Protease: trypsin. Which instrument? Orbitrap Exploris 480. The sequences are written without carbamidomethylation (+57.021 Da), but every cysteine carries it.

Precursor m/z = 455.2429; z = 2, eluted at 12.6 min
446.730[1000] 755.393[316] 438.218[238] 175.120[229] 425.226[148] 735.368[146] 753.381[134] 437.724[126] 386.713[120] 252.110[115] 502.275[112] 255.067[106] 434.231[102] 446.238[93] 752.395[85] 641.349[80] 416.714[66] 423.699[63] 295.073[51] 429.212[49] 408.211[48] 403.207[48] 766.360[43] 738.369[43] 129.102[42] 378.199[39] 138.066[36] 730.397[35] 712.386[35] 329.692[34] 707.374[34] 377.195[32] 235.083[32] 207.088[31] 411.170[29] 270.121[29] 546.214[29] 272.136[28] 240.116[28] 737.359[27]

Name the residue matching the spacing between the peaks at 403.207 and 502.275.
They sit 99.068 apart, and that matches valine (V) (residue mass 99.068).

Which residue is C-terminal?
Arginine, R.

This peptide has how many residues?
Residues: 7.

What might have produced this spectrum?
HNRVNNR (near certain, 99%)

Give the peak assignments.
175.120 = y1 | 403.207 = y3 | 502.275 = y4 | 329.692 = y5^2 | 386.713 = y6^2 | 252.110 = b2 | 408.211 = b3 | 735.368 = b6 | 272.136 = y2-NH3 | 641.349 = y5-NH3 | 755.393 = y6-NH3 | 378.199 = y6-NH3^2 | 235.083 = b2-NH3 | 707.374 = a6 | 446.238 = precursor-H2O^2 | 446.730 = precursor-NH3^2